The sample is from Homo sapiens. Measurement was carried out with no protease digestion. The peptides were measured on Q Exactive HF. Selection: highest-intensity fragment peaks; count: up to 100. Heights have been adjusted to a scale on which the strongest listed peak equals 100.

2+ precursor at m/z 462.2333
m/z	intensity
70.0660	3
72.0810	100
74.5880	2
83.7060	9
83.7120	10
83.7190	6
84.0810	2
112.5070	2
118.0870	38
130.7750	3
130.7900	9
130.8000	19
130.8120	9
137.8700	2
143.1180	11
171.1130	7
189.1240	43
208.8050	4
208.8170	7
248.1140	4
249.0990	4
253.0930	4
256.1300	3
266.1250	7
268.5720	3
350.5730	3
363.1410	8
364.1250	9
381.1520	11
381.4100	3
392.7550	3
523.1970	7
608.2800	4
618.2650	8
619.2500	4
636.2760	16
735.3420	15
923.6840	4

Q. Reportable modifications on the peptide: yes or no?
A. Modifications to report: none.

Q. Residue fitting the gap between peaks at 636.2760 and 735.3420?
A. That is a gap of 99.0660, so it matches valine (V) (residue mass 99.0684).

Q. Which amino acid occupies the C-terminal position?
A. V, valine.

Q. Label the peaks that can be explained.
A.
- 70.0660: Imm-P
- 72.0810: Imm-V
- 118.0870: y1
- 171.1130: y2-H2O
- 189.1240: y2
- 248.1140: b2-H2O
- 249.0990: b2-NH3
- 253.0930: int HD
- 256.1300: int PSA
- 266.1250: b2
- 363.1410: b3-H2O
- 364.1250: b3-NH3
- 381.1520: b3
- 608.2800: a6
- 618.2650: b6-H2O
- 619.2500: b6-NH3
- 636.2760: b6
- 735.3420: b7

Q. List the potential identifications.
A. QHDPSAVAV (99%)